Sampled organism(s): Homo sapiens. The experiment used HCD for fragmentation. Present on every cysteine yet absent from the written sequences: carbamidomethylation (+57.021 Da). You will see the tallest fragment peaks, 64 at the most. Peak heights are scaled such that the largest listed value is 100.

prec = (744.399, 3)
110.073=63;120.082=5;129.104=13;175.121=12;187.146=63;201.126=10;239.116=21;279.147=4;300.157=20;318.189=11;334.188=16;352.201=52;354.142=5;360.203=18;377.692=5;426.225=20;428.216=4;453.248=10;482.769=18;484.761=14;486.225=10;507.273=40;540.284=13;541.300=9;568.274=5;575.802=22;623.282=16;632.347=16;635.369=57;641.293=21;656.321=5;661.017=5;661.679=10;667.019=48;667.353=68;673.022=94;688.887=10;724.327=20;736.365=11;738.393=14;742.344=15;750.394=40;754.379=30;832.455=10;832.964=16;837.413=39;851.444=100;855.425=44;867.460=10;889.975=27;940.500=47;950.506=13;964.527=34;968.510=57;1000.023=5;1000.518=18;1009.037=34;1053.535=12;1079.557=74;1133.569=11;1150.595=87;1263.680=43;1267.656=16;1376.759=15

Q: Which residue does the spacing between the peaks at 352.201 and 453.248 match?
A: Difference 101.047, in line with threonine (T) (residue mass 101.048).

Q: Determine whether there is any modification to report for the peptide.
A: No reportable modification.

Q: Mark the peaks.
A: 175.121 [y(1) +R], 360.203 [y(3) +GQ], 507.273 [y(4) +F], 635.369 [y(5) +K], 318.189 [y(5)²⁺], 750.394 [y(6) +D], 851.444 [y(7) +T], 426.225 [y(7)²⁺], 964.527 [y(8) +I], 482.769 [y(8)²⁺], 1079.557 [y(9) +D], 540.284 [y(9)²⁺], 1150.595 [y(10) +A], 575.802 [y(10)²⁺], 1263.680 [y(11) +L], 632.347 [y(11)²⁺], 1376.759 [y(12) +L], 688.887 [y(12)²⁺], 832.455 [y(15)²⁺ +SSL], 889.975 [y(16)²⁺ +D], 940.500 [y(17)²⁺ +T], 1009.037 [y(18)²⁺ +H], 673.022 [y(18)³⁺], 352.201 [b(3) +TIH], 453.248 [b(4) +T], 568.274 [b(5) +D], 742.344 [b(7) +SS], 855.425 [b(8) +L], 428.216 [b(8)²⁺], 968.510 [b(9) +L], 484.761 [b(9)²⁺], 541.300 [b(10)²⁺ +L], 1267.656 [b(12) +AD], 1133.569 [y(10)-NH3], 1000.023 [y(18)-H2O²⁺], 1000.518 [y(18)-NH3²⁺], 334.188 [b(3)-H2O], 724.327 [b(7)-H2O], 837.413 [b(8)-H2O], 950.506 [b(9)-H2O], 187.146 [a(2)], 738.393 [prec-H2O³⁺], 201.126 [SL internal], 239.116 [HT internal], 300.157 [LAD internal], 354.142 [HTD internal], 110.073 [immonium H], 120.082 [immonium F], 832.964 [y(15)²⁺ 13C]

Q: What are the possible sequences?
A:
1. TIHTDSSLLLADITDKFGQR	99%